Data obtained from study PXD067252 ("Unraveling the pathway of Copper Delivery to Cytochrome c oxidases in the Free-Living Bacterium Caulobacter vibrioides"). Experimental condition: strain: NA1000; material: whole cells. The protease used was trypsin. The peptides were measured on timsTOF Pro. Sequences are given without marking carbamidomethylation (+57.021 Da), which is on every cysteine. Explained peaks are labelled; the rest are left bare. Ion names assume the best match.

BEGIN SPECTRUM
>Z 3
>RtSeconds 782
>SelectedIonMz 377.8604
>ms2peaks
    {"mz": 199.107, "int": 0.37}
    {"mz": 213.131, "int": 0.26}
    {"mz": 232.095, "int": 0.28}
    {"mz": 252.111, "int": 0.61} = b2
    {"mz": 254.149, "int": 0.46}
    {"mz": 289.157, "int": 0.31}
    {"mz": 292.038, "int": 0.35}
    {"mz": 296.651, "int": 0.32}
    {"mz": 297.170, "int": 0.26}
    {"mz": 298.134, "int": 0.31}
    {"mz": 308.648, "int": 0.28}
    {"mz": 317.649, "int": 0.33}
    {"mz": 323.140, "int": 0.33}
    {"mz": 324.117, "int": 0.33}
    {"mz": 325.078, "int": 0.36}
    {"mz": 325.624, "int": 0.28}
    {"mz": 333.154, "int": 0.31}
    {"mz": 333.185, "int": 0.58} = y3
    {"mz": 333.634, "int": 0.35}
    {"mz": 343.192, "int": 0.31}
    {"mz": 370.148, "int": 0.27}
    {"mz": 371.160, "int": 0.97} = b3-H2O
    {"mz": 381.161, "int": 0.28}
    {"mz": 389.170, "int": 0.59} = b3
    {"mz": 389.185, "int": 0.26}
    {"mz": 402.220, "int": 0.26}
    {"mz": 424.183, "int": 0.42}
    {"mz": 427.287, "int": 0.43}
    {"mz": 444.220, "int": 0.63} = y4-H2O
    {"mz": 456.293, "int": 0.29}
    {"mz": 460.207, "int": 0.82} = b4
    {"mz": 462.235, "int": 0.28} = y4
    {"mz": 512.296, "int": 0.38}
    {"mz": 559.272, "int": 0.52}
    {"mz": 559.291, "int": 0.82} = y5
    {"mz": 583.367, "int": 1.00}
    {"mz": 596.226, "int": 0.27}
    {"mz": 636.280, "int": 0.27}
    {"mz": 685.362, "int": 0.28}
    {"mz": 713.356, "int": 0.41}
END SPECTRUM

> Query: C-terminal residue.
That is arginine (R).

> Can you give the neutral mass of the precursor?
1130.559 Da; that is (m/z − 1.00728) times 3.

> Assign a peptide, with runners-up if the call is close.
1. HNHALPEASR [99%]

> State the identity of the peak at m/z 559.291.
Peak m/z 559.291 -> y5: the last 5 residues (PEASR), charge 1+.

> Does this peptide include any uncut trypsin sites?
Missed sites: 0.